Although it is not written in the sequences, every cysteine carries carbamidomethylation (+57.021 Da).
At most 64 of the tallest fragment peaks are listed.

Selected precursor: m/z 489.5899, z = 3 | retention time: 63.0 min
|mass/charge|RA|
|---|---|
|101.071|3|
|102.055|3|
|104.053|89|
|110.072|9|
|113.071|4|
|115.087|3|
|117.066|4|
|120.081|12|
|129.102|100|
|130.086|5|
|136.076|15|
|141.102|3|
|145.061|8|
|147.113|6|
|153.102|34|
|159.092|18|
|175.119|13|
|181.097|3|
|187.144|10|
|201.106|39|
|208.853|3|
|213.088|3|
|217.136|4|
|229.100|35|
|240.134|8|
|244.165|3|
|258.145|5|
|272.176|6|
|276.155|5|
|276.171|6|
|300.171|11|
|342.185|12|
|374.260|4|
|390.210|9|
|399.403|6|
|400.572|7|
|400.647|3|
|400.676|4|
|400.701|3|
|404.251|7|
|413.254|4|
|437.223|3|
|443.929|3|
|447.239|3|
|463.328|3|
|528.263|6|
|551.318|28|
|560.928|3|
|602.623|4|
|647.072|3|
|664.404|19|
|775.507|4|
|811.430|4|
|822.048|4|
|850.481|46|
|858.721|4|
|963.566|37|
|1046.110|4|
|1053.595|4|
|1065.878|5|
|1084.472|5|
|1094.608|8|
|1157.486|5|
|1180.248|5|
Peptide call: SGMPMIWIFKEK (high)
Source protein: Fusion; RNA binding protein, putative (G4LVS7); Protein positions: 250-261; Species: Schistosoma mansoni
Annotation:
ion	m/z
imm E	102.06
imm M	104.05
a(2)	117.07
imm F	120.08
y(1)-H2O	129.10
y(1)-NH3	130.09
b(2)	145.06
y(1)	147.11
imm W	159.09
int(MP-CO)	201.11
int(MP)	229.10
y(2)-H2O	258.15
int(IW-CO)	272.18
y(2)	276.16
int(FK)	276.17
int(IW)	300.17
int(PMI)	342.19
y(3)	404.25
int(IWI)	413.25
int(WIF)	447.24
int(PMIW)	528.26
y(4)	551.32
y(5)	664.40
y(6)	850.48
y(7)	963.57
y(8)	1094.61

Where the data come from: The sample was taken from Schistosoma mansoni. The sample: material: esophageal fragment; time: adult, 45 days after mouse infection. The protease used was trypsin.